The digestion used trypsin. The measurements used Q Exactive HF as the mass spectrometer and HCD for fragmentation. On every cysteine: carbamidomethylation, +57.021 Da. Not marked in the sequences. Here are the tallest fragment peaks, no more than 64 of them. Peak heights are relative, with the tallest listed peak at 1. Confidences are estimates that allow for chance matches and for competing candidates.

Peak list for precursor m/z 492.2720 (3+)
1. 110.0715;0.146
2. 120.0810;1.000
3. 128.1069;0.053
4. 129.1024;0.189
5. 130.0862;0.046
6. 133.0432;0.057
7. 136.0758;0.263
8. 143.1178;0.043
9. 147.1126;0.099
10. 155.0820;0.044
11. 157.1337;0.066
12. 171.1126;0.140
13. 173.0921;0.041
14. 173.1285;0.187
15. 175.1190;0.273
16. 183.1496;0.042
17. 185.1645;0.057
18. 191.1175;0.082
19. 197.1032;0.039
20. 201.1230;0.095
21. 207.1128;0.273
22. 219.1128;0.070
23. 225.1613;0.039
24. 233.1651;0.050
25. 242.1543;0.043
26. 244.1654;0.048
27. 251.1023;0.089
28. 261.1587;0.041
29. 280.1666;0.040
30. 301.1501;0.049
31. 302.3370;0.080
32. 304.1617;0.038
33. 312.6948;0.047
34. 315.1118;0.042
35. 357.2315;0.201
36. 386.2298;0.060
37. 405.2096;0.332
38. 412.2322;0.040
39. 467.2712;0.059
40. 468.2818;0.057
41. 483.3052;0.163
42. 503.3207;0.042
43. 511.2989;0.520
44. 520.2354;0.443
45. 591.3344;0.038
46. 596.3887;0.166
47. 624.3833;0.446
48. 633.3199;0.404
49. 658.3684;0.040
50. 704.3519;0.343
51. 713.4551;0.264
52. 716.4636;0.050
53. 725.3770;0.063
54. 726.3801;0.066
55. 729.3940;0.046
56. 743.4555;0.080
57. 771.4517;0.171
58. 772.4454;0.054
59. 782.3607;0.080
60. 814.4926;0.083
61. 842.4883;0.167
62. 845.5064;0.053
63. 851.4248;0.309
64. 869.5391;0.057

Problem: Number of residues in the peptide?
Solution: Number of residues: 13.

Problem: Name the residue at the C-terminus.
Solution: Arginine (R)

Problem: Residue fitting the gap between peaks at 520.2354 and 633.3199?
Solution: The distance between the peaks is 113.0845, which fits the residue mass of leucine or isoleucine (L/I), 113.0841.

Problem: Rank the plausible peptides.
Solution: GRPTVIFALDTER
Estimated probability: 99%

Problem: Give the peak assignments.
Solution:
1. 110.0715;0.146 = unassigned
2. 120.0810;1.000 = F immonium
3. 128.1069;0.053 = unassigned
4. 129.1024;0.189 = unassigned
5. 130.0862;0.046 = unassigned
6. 133.0432;0.057 = unassigned
7. 136.0758;0.263 = unassigned
8. 143.1178;0.043 = unassigned
9. 147.1126;0.099 = unassigned
10. 155.0820;0.044 = unassigned
11. 157.1337;0.066 = unassigned
12. 171.1126;0.140 = unassigned
13. 173.0921;0.041 = unassigned
14. 173.1285;0.187 = int. TV-CO
15. 175.1190;0.273 = y1
16. 183.1496;0.042 = unassigned
17. 185.1645;0.057 = unassigned
18. 191.1175;0.082 = int. FA-CO
19. 197.1032;0.039 = b2-NH3
20. 201.1230;0.095 = int. TV
21. 207.1128;0.273 = unassigned
22. 219.1128;0.070 = int. FA
23. 225.1613;0.039 = unassigned
24. 233.1651;0.050 = int. IF-CO
25. 242.1543;0.043 = unassigned
26. 244.1654;0.048 = unassigned
27. 251.1023;0.089 = unassigned
28. 261.1587;0.041 = int. IF
29. 280.1666;0.040 = unassigned
30. 301.1501;0.049 = unassigned
31. 302.3370;0.080 = unassigned
32. 304.1617;0.038 = y2
33. 312.6948;0.047 = b6^2
34. 315.1118;0.042 = unassigned
35. 357.2315;0.201 = unassigned
36. 386.2298;0.060 = b7^2
37. 405.2096;0.332 = y3
38. 412.2322;0.040 = b4
39. 467.2712;0.059 = unassigned
40. 468.2818;0.057 = unassigned
41. 483.3052;0.163 = a5
42. 503.3207;0.042 = unassigned
43. 511.2989;0.520 = b5
44. 520.2354;0.443 = y4
45. 591.3344;0.038 = unassigned
46. 596.3887;0.166 = a6
47. 624.3833;0.446 = b6
48. 633.3199;0.404 = y5
49. 658.3684;0.040 = unassigned
50. 704.3519;0.343 = y6
51. 713.4551;0.264 = unassigned
52. 716.4636;0.050 = unassigned
53. 725.3770;0.063 = unassigned
54. 726.3801;0.066 = unassigned
55. 729.3940;0.046 = unassigned
56. 743.4555;0.080 = a7
57. 771.4517;0.171 = b7
58. 772.4454;0.054 = unassigned
59. 782.3607;0.080 = unassigned
60. 814.4926;0.083 = a8
61. 842.4883;0.167 = b8
62. 845.5064;0.053 = unassigned
63. 851.4248;0.309 = y7
64. 869.5391;0.057 = unassigned

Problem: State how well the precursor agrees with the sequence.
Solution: Since the calculated m/z is 492.2719, the error works out to +0.1 ppm.

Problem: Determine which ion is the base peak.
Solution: m/z 120.0810 represents F immonium, namely the immonium ion of phenylalanine.